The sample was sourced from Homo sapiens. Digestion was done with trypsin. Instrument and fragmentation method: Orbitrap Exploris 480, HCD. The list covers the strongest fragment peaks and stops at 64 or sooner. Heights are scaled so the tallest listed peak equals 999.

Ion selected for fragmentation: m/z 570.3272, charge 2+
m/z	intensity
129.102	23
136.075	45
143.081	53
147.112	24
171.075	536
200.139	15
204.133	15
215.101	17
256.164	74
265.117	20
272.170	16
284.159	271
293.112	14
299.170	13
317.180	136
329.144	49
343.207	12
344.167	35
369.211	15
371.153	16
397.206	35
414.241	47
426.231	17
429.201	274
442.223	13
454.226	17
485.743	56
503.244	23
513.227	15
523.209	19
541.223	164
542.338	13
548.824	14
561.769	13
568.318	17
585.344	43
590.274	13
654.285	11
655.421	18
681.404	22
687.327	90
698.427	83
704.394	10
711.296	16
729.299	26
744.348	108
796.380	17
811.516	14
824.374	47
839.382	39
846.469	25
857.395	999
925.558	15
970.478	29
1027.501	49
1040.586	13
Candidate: VDNIIK[Carbamyl]AAPR 0.40
Measured neutral mass: 1138.640 Da
Labelled peaks: 272.170 = y2, 343.207 = y3, 414.241 = y4, 585.344 = y5, 698.427 = y6, 811.516 = y7, 925.558 = y8, 1040.586 = y9, 215.101 = b2, 329.144 = b3, 442.223 = b4, 568.318 = y5-NH3, 681.404 = y6-NH3, 426.231 = b8-NH3++